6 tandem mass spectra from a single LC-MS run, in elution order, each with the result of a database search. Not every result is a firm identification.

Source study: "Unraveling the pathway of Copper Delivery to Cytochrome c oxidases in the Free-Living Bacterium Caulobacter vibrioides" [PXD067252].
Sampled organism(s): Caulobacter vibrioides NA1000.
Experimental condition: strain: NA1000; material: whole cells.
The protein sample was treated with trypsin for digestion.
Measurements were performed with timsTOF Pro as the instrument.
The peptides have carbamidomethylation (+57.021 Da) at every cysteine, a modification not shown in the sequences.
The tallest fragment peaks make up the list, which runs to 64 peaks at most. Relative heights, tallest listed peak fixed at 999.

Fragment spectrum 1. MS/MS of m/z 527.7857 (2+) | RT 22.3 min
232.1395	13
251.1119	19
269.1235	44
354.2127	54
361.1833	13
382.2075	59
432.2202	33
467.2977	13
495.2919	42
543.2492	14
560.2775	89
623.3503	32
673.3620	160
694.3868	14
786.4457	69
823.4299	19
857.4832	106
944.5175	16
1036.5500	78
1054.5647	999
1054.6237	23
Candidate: QS[Dehydrated]AILQAEGR
Assignment confidence: 0.70
Next best: none
Neutral mass: 1053.557 Da
Labelled peaks: y2 232.1395, b3-H2O 251.1119, b3 269.1235, a4 354.2127, y3 361.1833, b4 382.2075, y4 432.2202, a5 467.2977, b5 495.2919, y5-NH3 543.2492, y5 560.2775, b6 623.3503, y6 673.3620, b7 694.3868, y7 786.4457, b8 823.4299, y8 857.4832, parent 1054.5647

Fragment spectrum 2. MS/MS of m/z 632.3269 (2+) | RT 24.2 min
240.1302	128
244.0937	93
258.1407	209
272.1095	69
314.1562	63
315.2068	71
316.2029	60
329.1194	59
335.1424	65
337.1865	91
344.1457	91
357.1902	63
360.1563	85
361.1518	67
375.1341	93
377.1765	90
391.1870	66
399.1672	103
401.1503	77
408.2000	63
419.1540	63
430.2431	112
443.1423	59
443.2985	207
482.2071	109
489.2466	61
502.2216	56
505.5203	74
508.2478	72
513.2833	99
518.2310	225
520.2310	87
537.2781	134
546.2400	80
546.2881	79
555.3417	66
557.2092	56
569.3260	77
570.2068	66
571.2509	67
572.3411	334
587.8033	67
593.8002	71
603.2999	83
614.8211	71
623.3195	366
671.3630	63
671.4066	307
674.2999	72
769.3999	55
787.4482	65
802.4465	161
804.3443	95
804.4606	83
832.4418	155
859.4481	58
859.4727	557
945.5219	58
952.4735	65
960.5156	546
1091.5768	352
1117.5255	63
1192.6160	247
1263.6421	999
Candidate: ATMTGMVEKPAK
Assignment confidence: 0.99
Next best: none
Precursor error: +2.3 ppm
Protein: UTP--glucose-1-phosphate uridylyltransferase (CCNA_03752, A0A0H3CCD6)
Neutral mass: 1262.639 Da
Labelled peaks: y3 315.2068, y8++ 430.2431, y4 443.2985, y10-H2O++ 537.2781, y10++ 546.2881, y5 572.3411, y11-H2O++ 587.8033, parent-H2O++ 623.3195, y6 671.4066, b7-H2O 674.2999, y7 802.4465, y8 859.4727, y9 960.5156, y10 1091.5768, b11 1117.5255, y11 1192.6160, parent 1263.6421

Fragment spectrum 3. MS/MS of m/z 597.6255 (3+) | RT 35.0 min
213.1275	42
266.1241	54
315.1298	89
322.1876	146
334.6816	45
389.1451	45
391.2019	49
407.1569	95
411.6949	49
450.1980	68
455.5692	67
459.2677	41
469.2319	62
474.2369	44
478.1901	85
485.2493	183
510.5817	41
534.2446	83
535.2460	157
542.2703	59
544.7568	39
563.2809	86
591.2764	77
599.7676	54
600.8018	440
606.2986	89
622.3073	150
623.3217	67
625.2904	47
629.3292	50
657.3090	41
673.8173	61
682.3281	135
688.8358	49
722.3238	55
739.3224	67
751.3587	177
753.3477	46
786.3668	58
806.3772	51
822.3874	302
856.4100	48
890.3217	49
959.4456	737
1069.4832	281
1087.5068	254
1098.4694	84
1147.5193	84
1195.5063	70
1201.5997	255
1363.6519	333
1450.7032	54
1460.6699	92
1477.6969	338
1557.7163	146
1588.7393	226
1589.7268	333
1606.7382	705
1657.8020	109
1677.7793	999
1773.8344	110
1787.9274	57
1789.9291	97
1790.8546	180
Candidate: LAENYLQHAEHYFR
Assignment confidence: 0.99
Next best: none
Precursor error: +0.6 ppm
Protein: DUF4167 domain-containing protein (CCNA_00920, A0A0H3C6N5)
Neutral mass: 1789.855 Da
Labelled peaks: int(QH) 266.1241, int(AEN) 315.1298, y2 322.1876, int(ENY-H2O) 389.1451, int(ENY) 407.1569, y6++ 411.6949, int(AENY) 478.1901, y3 485.2493, y8-H2O++ 535.2460, int(YLQH) 542.2703, a5 563.2809, b5 591.2764, y9++ 600.8018, y4 622.3073, y10-NH3++ 673.8173, y10++ 682.3281, y5 751.3587, y6 822.3874, y7 959.4456, y8 1087.5068, y10 1363.6519, y11-NH3 1460.6699, y11 1477.6969, y12-H2O 1588.7393, y12 1606.7382, y13 1677.7793, parent 1790.8546

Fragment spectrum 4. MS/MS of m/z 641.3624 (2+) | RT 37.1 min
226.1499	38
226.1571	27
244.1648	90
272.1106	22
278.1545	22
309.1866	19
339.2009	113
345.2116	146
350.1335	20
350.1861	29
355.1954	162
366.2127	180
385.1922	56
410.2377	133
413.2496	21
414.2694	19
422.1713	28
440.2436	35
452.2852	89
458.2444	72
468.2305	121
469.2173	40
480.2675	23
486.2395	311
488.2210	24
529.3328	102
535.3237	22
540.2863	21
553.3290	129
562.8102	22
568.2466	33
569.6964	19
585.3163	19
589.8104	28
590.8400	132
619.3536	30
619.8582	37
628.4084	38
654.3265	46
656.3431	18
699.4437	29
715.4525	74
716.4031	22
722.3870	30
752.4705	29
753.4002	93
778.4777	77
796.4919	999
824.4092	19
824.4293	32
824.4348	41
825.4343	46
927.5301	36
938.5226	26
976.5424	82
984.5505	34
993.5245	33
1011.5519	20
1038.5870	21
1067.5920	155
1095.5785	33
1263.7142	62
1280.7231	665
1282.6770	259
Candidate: TLT[Dehydrated]GMPAVALTPK
Assignment confidence: 0.85
Next best: none
Precursor error: -4.7 ppm
Protein: Probable glycine dehydrogenase (decarboxylating) subunit 2 (gcvPB, Q9A354)
Neutral mass: 1280.710 Da
Labelled peaks: y2 244.1648, int(PAVA) 339.2009, y3 345.2116, b4 355.1954, int(LT[Dehydrated]GM) 385.1922, int(PAVAL) 452.2852, a5 458.2444, b5-H2O 468.2305, b5 486.2395, y5 529.3328, int(PAVALT) 553.3290, y12++ 590.8400, y6 628.4084, b7 654.3265, y7 699.4437, b8 753.4002, y8-H2O 778.4777, y8 796.4919, b9 824.4348, y9 927.5301, y10 984.5505, y11 1067.5920

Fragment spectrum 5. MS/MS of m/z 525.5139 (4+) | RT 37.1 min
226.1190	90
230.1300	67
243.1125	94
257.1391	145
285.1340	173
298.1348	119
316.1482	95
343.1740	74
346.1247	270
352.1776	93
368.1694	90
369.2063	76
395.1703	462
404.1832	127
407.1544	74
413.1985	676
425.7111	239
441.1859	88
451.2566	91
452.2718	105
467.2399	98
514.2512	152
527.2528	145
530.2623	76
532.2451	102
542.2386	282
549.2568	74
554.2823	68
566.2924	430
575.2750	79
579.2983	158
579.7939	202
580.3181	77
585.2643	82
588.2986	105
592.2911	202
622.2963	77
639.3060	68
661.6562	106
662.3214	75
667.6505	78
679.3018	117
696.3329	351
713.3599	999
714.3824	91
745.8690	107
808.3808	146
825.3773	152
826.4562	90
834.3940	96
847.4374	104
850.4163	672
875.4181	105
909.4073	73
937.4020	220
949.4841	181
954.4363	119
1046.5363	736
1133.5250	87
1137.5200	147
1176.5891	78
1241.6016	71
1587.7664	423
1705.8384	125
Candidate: VQFHPVTDEPVHFDLYR
Assignment confidence: 0.99
Next best: none
Precursor error: -0.3 ppm
Protein: Large ribosomal subunit protein bL25 (rplY, B8GZU9)
Neutral mass: 2098.026 Da
Labelled peaks: int(FH-CO) 257.1391, int(FH) 285.1340, int(VTD) 316.1482, int(TDE) 346.1247, y6++ 425.7111, b9++ 527.2528, y4-NH3 549.2568, y4 566.2924, y9-H2O++ 579.2983, y9++ 588.2986, b5-NH3 592.2911, y11++ 696.3329, y5 713.3599, y12++ 745.8690, y6 850.4163, y7 949.4841, b16-NH3++ 954.4363, y8 1046.5363, b10-NH3 1133.5250, y13 1587.7664

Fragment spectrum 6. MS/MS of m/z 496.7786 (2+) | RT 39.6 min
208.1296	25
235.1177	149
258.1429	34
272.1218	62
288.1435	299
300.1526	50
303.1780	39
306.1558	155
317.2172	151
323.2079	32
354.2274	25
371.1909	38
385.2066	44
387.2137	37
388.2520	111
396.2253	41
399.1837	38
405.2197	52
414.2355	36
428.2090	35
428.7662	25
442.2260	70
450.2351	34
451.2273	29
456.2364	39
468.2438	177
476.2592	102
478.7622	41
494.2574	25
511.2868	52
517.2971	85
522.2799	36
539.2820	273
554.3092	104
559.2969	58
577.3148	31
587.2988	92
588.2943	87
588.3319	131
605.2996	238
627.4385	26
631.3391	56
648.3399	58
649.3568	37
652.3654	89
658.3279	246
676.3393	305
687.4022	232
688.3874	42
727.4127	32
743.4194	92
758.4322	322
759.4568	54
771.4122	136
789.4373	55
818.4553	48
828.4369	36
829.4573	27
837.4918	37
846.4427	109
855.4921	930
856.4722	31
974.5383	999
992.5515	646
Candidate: HPAVAEALGK
Assignment confidence: 0.99
Next best: none
Precursor error: -2.4 ppm
Protein: Alanine dehydrogenase (CCNA_03689, A0A0H3CC84)
Neutral mass: 991.543 Da
Labelled peaks: b2 235.1177, int(AEA) 272.1218, b3-H2O 288.1435, int(VAE) 300.1526, b3 306.1558, y3 317.2172, int(AVAE) 371.1909, int(AEAL) 385.2066, b4-H2O 387.2137, y4 388.2520, b4 405.2197, int(PAVAE) 468.2438, b5 476.2592, y5 517.2971, int(PAVAEA) 539.2820, b6-H2O 587.2988, y6 588.3319, b6 605.2996, a7 648.3399, b7-H2O 658.3279, b7 676.3393, y7 687.4022, y8 758.4322, b8-H2O 771.4122, b9-H2O 828.4369, y9-H2O 837.4918, b9 846.4427, y9 855.4921, parent 992.5515